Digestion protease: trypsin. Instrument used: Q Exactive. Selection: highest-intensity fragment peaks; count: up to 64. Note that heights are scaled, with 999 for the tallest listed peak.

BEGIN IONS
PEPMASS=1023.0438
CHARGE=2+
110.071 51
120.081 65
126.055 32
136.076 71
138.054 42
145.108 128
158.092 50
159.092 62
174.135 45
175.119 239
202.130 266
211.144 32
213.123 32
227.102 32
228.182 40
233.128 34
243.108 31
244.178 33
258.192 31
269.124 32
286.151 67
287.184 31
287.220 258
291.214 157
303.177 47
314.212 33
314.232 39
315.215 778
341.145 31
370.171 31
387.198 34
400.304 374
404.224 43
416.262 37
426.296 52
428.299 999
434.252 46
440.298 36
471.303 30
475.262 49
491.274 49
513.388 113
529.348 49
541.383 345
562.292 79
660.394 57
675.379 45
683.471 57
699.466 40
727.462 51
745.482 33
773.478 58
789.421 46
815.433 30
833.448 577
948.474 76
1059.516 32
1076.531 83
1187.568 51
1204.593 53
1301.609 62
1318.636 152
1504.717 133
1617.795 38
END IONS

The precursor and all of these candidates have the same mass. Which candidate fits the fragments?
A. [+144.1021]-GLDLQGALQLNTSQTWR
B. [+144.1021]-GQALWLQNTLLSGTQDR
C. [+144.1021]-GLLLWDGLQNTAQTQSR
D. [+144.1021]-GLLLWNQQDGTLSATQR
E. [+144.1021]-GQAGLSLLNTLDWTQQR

D, that is, [+144.1021]-GLLLWNQQDGTLSATQR. Matched b and y ions by option: 3 for A, 2 for B, 9 for C, 18 for D and 3 for E.

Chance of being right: 99%
Interpreted peaks:
| m/z | ion |
|---|---|
| 145.108 | intact tag |
| 158.092 | y1-NH3 |
| 159.092 | immonium W |
| 174.135 | a1 |
| 175.119 | y1 |
| 202.130 | b1 |
| 243.108 | internal NQ |
| 286.151 | y2-NH3 |
| 287.220 | a2 |
| 303.177 | y2 |
| 315.215 | b2 |
| 387.198 | y3-NH3 |
| 400.304 | a3 |
| 404.224 | y3 |
| 428.299 | b3 |
| 475.262 | y4 |
| 513.388 | a4 |
| 541.383 | b4 |
| 562.292 | y5 |
| 675.379 | y6 |
| 699.466 | a5 |
| 727.462 | b5 |
| 815.433 | y8-H2O |
| 833.448 | y8 |
| 948.474 | y9 |
| 1059.516 | y10-NH3 |
| 1076.531 | y10 |
| 1187.568 | y11-NH3 |
| 1204.593 | y11 |
| 1301.609 | y12-NH3 |
| 1318.636 | y12 |
| 1504.717 | y13 |
| 1617.795 | y14 |